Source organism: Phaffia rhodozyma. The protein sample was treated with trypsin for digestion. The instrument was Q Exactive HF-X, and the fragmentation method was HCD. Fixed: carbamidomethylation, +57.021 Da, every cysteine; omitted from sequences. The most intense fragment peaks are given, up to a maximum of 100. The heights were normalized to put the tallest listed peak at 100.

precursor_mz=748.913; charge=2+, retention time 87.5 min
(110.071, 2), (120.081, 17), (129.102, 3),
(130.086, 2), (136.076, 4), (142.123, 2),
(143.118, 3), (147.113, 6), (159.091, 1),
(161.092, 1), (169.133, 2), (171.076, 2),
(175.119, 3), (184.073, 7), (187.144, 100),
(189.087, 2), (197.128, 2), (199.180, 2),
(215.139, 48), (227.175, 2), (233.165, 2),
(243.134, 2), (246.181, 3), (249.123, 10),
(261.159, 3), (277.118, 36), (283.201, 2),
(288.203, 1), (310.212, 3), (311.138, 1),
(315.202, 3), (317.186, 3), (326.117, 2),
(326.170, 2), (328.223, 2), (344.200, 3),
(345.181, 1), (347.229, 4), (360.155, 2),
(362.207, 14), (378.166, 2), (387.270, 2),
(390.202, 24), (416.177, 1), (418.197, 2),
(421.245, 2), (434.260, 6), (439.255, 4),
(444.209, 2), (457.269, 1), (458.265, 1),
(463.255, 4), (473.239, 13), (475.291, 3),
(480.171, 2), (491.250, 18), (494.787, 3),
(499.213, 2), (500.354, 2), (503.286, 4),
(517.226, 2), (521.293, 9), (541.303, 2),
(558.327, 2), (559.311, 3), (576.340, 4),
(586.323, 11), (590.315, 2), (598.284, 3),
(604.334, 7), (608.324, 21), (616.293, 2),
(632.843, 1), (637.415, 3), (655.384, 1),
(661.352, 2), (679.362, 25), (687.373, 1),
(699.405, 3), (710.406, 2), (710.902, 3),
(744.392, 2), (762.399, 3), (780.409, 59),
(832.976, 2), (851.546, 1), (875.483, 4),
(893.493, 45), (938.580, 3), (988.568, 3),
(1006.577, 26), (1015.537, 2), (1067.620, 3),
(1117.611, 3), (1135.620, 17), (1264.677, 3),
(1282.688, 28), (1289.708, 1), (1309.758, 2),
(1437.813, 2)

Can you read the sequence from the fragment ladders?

The precursor ion (m/z 748.913, charge 2+) has a neutral mass of 1495.811 Da.

Stepping through the y ions from the C-terminus, beginning from water plus a proton (19.018):
y1 147.113: +128.095 = K
y2 246.181: +99.068 = V
y3 347.229: +101.048 = T
y4 434.260: +87.031 = S
y5 521.293: +87.033 = S
y6 608.324: +87.031 = S
y7 679.362: +71.038 = A
y8 780.409: +101.047 = T
y9 893.493: +113.084 = L/I
y10 1006.577: +113.084 = L/I
y11 1135.620: +129.043 = E
y12 1282.688: +147.068 = F
Interval from the last y ion to the full peptide (MH+): 214.13 = maybe L/I + T; order not shown

b series, N-terminal end first, starting from the mass of a proton (1.007):
b2 215.139: +214.132 = maybe L/I + T; order not shown
b3 362.207: +147.068 = F
b4 491.250: +129.043 = E
b5 604.334: +113.084 = L/I

These steps get as far as (214.132 Da)FELLTASSSTVK, leaving the gaps open. I and L are not distinguished.

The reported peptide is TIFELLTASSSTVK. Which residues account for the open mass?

TI weighs 214.132, for the gap of 214.132.
The whole peptide comes to 1495.813 Da, against 1495.811 measured.

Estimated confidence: 99%
Matched peaks:
187.144,a2
780.409,y8
215.139,b2
893.493,y9
277.118,int(FE)
1282.688,y12
1006.577,y10
679.362,y7
390.202,int(IFE)
608.324,y6
491.250,b4
120.081,immonium F
1135.620,y11
362.207,b3
473.239,b4-H2O
586.323,b5-H2O
249.123,int(FE-CO)
521.293,y5
604.334,b5
434.260,y4
147.113,y1
503.286,y5-H2O
576.340,a5
347.229,y3
875.483,y9-H2O
463.255,a4
1117.611,y11-H2O
246.181,y2
344.200,b3-H2O
762.399,y8-H2O
310.212,int(LLT-H2O)
988.568,y10-H2O
129.102,y1-H2O
699.405,b6-H2O
261.159,int(IF)
494.787,y10-H2O^2
1264.677,y12-H2O
559.311,y11-H2O^2
243.134,int(EL)
199.180,int(LL-CO)
197.128,b2-H2O
130.086,y1-NH3
233.165,int(IF-CO)
227.175,int(LL)
171.076,int(ST-H2O)
661.352,y7-H2O
328.223,int(LLT)
590.315,y6-H2O
189.087,int(ST)
632.843,y12-H2O^2
161.092,int(ST-CO)